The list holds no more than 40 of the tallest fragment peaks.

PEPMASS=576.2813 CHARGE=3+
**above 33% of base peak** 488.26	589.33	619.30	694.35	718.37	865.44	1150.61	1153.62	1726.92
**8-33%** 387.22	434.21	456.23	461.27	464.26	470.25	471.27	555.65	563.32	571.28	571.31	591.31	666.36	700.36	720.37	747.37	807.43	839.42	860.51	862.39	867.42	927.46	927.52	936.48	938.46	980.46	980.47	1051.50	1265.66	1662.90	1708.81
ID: RMVTMQDFEQAKDK
ID confidence: very strong, 99%
Alternatives: n/a
PTMs: none
Molecular formula: C72H119N21O24S2
Calculated mass: 1725.8178 Da
Bond coverage: 8 of 13
Protein match: ATP-dependent zinc metalloprotease FtsH (ftsH, B8H444)
Residues: 377-390
Species: Caulobacter vibrioides
Order not shown by the fragments: R1-V3, A11-K14
Fragment ions:
| m/z | ion |
|---|---|
| 461.27 | y4 |
| 589.33 | y5 |
| 718.37 | y6 |
| 865.44 | y7 |
| 980.46 | y8 |
| 387.22 | b3 |
| 488.26 | b4 |
| 619.30 | b5 |
| 747.37 | b6 |
| 862.39 | b7 |
| 571.31 | y5-18 |
| 700.36 | y6-18 |
| 470.25 | b4-18 |
| 591.31 | a5 |

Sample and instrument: Sampled organism(s): Caulobacter vibrioides NA1000. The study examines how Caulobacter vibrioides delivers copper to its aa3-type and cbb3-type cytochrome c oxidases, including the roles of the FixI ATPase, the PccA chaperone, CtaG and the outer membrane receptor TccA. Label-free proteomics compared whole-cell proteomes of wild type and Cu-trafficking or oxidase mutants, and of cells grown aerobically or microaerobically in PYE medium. Recorded for this sample: strain: NA1000; material: whole cells. Peptides were produced with trypsin as the protease. Analysis was carried out on timsTOF Pro.